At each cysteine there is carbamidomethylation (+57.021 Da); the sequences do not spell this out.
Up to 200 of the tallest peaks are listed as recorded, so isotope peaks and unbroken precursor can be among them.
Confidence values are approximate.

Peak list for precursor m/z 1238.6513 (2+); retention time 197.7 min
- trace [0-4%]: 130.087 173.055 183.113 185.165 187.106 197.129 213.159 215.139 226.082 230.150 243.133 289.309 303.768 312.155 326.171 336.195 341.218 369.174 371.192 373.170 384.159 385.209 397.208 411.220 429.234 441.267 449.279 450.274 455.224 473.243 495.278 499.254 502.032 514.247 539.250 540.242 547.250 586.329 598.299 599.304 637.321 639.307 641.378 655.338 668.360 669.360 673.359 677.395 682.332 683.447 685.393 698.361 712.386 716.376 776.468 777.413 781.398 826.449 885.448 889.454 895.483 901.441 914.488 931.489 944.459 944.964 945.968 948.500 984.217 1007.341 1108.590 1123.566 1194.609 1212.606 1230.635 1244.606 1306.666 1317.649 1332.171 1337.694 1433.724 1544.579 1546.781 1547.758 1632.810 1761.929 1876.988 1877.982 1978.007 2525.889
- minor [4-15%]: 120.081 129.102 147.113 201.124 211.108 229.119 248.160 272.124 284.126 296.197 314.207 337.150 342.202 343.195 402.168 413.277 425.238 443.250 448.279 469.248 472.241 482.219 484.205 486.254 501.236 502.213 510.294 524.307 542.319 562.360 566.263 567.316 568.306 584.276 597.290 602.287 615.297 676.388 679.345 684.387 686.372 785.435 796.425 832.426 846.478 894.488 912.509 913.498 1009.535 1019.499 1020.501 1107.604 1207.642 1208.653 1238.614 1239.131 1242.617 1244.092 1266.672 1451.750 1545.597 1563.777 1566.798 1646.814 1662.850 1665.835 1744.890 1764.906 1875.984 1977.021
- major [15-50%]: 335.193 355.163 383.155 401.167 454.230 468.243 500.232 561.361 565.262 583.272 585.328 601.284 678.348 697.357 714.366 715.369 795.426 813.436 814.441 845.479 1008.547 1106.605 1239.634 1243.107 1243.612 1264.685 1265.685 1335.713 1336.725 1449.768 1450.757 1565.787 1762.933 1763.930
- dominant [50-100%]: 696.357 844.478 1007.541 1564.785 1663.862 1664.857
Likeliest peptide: EVGDVTIVVN[Deamidated]NAGTVYPADLLSTK - 95%
Monoisotopic mass: 2475.2745 Da
Mass error: +5.5 ppm
Bond coverage: 20 of 23
From protein: 17-beta-hydroxysteroid dehydrogenase 13 (HSD17B13, Q7Z5P4)
Residues: 110-133
Taxon: Homo sapiens
Measured neutral mass: 2475.288 Da
Peak annotations:
ion	m/z
y1	147.113
y2	248.160
y3	335.193
y4	448.279
y5	561.361
y6	676.388
y8	844.478
y9	1007.541
y10	1106.605
y11	1207.642
y12	1264.685
y13	1335.713
y13++	668.360
y14	1449.768
y15	1564.785
y16	1663.862
y16++	832.426
y17	1762.933
y18	1875.984
b2	229.119
b4	401.167
b5	500.232
b6	601.284
b7	714.366
b8	813.436
b9	912.509
b12	1212.606
b16	1632.810
y1-H2O	129.102
y1-NH3	130.087
y2-H2O	230.150
y15-H2O	1546.781
y15-NH3	1547.758
y16-NH3	1646.814
y17-H2O	1744.890
b2-H2O	211.108
b4-H2O	383.155
b5-H2O	482.219
b6-H2O	583.272
b7-H2O	696.357
b8-H2O	795.426
b9-H2O	894.488
b10-H2O	1009.535
b11-H2O	1123.566
b12-H2O	1194.609
a2	201.124
a4	373.170
a5	472.241
a7	686.372
a8	785.435
int(GD)	173.055
int(IV-CO)	185.165
int(TI-H2O)	197.129
int(IV)	213.159
int(TI)	215.139
int(VGD)	272.124
int(PAD)	284.126
int(VTI-H2O)	296.197
int(VTI)	314.207
int(DLL)	342.202
int(VGDV)	371.192
int(PADL)	397.208
int(VTIV)	413.277
int(DVTI)	429.234
int(PADLL)	510.294
y3 iso1	336.195
b4-H2O iso1	384.159
b4 iso1	402.168
y4 iso1	449.279
a5 iso1	473.243
b5 iso1	501.236
y5 iso1	562.360
b6-H2O iso1	584.276
b6 iso1	602.287
y6 iso1	677.395
b7-H2O iso1	697.357
b7-H2O iso2	698.361
b7 iso1	715.369
b7 iso2	716.376
b8-H2O iso1	796.425
b8 iso1	814.441
y8 iso1	845.479
y8 iso2	846.478
y9 iso1	1008.547
y10 iso1	1107.604
y11 iso1	1208.653
y12 iso1	1265.685
y13 iso1	1336.725
y15 iso1	1565.787
y15 iso2	1566.798
y16 iso1	1664.857
y17 iso1	1763.930
y18 iso1	1876.988
y18 iso2	1877.982

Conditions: Sample origin: Homo sapiens. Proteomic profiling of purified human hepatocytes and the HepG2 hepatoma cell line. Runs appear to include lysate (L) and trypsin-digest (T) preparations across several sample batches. Conditions of this sample: method: Q Exactive, LC-MS/MS. Digested with trypsin. The fragments were produced by HCD.